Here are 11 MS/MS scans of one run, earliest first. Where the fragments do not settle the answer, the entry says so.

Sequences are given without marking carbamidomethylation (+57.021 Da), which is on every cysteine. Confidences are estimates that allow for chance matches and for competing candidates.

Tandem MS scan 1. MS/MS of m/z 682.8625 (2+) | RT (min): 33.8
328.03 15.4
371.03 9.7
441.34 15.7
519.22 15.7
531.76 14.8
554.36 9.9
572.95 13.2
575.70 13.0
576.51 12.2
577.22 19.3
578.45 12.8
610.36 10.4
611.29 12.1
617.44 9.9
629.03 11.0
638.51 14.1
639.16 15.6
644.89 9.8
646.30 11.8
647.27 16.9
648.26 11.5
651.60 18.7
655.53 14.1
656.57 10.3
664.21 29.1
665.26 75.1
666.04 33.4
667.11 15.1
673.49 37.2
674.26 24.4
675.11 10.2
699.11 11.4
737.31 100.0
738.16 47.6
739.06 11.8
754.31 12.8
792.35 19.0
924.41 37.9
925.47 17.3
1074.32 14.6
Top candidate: DVLIAVDHGPNSK (likely)
Precursor neutral mass: 1363.710 Da
Fragment assignments: b3+ 328.03, b4+ 441.34, y10++ 519.22, y11++ 575.70, b6+ 611.29, y6+ 639.16, p-H2O++ 673.49, y7-NH3+ 737.31, y7-NH3+ M+1 738.16, y7+ 754.31, y9+ 924.41, y9+ M+1 925.47

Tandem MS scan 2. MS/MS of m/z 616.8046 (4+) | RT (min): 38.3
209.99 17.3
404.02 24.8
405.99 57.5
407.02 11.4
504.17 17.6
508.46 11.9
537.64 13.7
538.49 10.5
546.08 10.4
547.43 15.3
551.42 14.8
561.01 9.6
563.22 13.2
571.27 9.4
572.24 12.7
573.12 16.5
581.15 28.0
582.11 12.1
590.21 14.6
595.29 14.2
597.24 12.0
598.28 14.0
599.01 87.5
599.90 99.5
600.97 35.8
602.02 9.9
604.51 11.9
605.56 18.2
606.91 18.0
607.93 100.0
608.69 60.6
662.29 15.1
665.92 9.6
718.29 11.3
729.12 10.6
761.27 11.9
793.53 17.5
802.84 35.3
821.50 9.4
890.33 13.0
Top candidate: no reliable match
Precursor neutral mass: 2463.189 Da

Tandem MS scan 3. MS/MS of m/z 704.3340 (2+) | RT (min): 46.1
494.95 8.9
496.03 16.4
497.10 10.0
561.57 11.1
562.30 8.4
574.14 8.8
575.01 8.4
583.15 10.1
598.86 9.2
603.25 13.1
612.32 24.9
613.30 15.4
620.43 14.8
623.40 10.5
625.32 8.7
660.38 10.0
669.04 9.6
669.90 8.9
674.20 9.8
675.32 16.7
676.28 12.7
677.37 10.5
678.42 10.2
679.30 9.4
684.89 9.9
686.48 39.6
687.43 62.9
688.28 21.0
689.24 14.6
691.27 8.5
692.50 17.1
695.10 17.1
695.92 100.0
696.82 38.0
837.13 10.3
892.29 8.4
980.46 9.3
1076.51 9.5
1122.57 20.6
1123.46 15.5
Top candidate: no peptide assigned
Precursor neutral mass: 1406.653 Da

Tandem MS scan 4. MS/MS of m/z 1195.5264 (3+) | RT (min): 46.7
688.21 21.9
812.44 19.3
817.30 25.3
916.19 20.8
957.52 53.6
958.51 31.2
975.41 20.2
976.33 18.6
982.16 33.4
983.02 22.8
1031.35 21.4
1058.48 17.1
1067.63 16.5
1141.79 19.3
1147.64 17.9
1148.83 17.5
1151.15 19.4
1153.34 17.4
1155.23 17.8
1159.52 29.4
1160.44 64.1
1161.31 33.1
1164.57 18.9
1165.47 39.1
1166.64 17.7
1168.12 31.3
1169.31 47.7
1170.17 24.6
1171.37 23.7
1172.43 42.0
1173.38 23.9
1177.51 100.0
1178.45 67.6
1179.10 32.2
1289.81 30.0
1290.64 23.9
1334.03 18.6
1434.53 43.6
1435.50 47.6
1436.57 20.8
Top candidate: unassigned
Precursor neutral mass: 3583.557 Da

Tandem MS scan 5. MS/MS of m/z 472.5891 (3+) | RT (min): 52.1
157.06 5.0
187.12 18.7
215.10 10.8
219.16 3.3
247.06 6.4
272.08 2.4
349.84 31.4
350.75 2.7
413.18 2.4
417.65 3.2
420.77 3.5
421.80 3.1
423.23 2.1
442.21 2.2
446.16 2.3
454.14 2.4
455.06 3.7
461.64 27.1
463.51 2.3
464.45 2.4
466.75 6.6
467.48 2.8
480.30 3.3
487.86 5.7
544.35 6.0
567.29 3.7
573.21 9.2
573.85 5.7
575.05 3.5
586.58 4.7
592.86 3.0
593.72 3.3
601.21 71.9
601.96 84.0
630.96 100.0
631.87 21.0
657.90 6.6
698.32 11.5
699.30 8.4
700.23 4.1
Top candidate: TLNLYHVLDAEK (likely)
Precursor neutral mass: 1414.745 Da
Fragment assignments: a2+ 187.12, b2+ 215.10, b4+ 442.21, y8++ 487.86, y9++ 544.35, y10++ 601.21, y11++ 657.90

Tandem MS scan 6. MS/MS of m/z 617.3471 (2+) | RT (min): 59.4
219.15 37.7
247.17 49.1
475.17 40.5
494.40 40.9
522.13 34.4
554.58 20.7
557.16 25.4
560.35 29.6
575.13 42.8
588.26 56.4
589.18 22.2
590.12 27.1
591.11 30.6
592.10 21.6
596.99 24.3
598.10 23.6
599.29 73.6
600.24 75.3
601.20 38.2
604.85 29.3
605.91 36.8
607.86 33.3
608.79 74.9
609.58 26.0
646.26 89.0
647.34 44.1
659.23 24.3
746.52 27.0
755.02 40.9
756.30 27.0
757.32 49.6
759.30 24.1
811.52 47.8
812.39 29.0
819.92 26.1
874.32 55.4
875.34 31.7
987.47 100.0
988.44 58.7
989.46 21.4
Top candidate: FVIDIANSLNK (likely)
Precursor neutral mass: 1232.680 Da
Fragment assignments: a2+ 219.15, b2+ 247.17, b4+ 475.17, y9++ 494.40, y5-H2O+ 557.16, y5+ 575.13, b5+ 588.26, b5+ M+1 589.18, y6+ 646.26, y6+ M+1 647.34, b6+ 659.23, b7-NH3+ 756.30, y7+ 759.30, y8+ 874.32, y8+ M+1 875.34, y9+ 987.47, y9+ M+1 988.44

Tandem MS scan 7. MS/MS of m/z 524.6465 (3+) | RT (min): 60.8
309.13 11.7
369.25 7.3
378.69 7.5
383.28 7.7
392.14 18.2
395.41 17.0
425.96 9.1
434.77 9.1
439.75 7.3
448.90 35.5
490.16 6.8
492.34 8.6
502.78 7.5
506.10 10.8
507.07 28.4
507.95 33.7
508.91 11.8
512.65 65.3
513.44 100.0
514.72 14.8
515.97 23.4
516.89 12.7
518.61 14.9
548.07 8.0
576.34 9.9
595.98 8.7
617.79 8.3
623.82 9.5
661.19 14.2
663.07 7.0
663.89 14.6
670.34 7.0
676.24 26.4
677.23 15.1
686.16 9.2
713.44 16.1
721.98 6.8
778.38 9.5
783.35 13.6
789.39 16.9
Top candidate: EKGIELILSTEIVK (very likely)
Precursor error: -0.3 ppm; Backbone bonds with an ion: 7 of 13; Precursor neutral mass: 1570.918 Da
Fragment assignments: b7-H2O++ 383.28, b7++ 392.14, y7++ 395.41, b8-H2O++ 439.75, b8++ 448.90, b9++ 492.34, y9++ 507.95, p-H2O+++ 518.61, b12++ 663.89, b6+ 670.34, y6+ 676.24, y6+ M+1 677.23, y13++ 721.98, b7+ 783.35, y7+ 789.39

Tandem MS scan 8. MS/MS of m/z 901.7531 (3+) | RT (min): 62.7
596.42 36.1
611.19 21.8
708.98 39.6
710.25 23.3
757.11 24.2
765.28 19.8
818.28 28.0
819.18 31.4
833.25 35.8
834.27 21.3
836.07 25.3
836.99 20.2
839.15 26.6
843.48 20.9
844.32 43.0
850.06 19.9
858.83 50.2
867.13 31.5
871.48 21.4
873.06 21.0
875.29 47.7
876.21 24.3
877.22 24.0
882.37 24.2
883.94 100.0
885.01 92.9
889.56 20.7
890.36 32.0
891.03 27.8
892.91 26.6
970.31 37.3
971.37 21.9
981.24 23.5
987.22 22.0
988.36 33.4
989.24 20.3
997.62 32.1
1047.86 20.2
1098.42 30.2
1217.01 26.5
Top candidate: NDNSHGTNFPDSPEPIYGTQFLPR (very likely)
Precursor error: +0.5 ppm; Backbone bonds with an ion: 4 of 23; Precursor neutral mass: 2702.237 Da
Fragment assignments: y10++ 596.42, b14++ 757.11, y7+ 818.28, y15-H2O++ 850.06, y15++ 858.83, b9+ 987.22, b22++ 1217.01

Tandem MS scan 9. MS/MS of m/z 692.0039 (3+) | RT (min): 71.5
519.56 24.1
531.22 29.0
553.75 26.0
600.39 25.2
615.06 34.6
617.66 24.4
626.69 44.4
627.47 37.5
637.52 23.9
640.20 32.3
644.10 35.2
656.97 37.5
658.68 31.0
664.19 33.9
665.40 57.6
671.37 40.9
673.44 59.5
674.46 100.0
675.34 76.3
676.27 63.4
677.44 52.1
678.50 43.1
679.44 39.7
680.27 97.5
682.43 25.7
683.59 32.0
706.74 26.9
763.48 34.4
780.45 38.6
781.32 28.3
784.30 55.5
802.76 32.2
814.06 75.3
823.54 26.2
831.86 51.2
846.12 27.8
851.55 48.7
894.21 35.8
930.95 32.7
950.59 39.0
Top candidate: unassigned
Precursor neutral mass: 2072.990 Da

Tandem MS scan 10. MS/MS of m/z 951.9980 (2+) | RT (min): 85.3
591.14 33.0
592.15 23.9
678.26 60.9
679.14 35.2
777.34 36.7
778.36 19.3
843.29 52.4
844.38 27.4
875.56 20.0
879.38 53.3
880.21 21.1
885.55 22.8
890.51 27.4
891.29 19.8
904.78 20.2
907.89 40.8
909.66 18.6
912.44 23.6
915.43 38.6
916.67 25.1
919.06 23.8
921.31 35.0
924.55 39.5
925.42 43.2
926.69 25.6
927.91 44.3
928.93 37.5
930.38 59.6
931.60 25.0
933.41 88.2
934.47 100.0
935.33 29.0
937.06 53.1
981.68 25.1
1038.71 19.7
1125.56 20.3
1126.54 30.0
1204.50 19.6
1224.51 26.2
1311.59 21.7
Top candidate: no reliable match
Precursor neutral mass: 1901.981 Da

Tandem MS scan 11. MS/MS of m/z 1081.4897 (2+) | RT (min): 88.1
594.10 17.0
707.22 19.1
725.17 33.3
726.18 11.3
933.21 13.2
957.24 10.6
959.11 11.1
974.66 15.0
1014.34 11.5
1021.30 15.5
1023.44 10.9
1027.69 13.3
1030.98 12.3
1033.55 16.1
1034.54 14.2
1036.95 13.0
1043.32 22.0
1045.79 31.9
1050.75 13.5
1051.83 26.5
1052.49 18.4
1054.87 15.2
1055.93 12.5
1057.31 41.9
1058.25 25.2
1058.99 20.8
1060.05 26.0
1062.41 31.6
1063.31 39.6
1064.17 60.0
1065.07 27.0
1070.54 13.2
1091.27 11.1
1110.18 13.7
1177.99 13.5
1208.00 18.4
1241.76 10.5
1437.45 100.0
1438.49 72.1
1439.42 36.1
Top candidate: FSYVDIPEDLQEMAADYR (toss-up)
Precursor neutral mass: 2160.965 Da
Fragment assignments: b5-H2O+ 594.10, b6-H2O+ 707.22, b6+ 725.17, y12+ 1437.45, y12+ M+1 1438.49

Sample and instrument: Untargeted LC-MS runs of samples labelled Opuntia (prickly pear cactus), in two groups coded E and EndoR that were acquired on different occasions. Digestion: trypsin. The fragments were produced by CID. Fragments were measured at unit resolution, so match them within 0.5 m/z.